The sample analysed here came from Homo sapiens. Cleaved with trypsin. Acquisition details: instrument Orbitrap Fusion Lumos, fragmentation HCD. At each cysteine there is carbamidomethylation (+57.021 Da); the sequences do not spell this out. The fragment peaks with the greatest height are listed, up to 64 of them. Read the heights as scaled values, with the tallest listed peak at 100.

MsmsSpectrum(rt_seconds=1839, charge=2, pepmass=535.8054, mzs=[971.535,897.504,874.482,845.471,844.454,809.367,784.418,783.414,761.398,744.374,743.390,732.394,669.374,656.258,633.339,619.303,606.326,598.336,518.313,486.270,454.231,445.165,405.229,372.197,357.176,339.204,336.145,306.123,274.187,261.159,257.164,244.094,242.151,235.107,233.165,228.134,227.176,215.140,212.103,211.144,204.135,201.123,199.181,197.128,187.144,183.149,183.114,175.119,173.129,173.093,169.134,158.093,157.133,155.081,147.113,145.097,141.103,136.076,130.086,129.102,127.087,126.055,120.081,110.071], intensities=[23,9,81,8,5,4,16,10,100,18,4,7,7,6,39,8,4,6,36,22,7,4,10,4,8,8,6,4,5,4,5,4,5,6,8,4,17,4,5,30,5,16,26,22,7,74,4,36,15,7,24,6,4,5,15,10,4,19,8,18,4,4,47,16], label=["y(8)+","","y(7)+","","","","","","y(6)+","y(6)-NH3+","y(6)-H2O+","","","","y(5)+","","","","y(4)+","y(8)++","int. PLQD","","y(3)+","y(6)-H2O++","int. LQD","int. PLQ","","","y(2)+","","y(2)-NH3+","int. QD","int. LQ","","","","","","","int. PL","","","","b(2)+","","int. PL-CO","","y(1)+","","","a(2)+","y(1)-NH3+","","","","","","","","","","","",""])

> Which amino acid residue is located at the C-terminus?
Arginine [R].

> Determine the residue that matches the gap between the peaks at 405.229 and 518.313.
Gap 113.084: leucine or isoleucine (L/I), residue mass 113.084.

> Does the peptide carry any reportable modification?
The answer is no.

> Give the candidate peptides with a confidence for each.
1. VPLQDLMVR | confident, 99%

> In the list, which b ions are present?
b2.